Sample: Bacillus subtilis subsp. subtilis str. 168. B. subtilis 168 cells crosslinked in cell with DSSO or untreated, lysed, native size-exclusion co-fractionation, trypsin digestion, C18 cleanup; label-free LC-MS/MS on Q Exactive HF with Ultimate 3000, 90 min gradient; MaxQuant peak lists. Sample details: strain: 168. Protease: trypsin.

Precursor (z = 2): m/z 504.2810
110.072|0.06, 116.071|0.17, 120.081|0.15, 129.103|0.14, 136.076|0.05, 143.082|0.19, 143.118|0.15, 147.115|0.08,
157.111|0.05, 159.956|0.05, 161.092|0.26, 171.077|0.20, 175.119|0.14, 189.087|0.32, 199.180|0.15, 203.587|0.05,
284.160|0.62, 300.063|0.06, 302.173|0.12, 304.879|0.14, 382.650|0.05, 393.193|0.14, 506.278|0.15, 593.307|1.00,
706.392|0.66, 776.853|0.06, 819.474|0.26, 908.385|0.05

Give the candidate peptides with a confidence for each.
STLLSIMSR 99%

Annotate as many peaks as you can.
| m/z | ion |
|---|---|
| 175.12 | y1 +R |
| 393.19 | y3 +MS |
| 506.28 | y4 +I |
| 593.31 | y5 +S |
| 706.39 | y6 +L |
| 819.47 | y7 +L |
| 189.09 | b2 +ST |
| 302.17 | b3 +L |
| 171.08 | b2-H2O |
| 284.16 | b3-H2O |
| 161.09 | a2 |

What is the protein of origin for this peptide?
Petrobactin import ATP-binding protein YclP (yclP, P94420), residues 41 to 49.

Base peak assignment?
You are looking at y5 at m/z 593.307, which corresponds to the last 5 residues (SIMSR), charge 1+.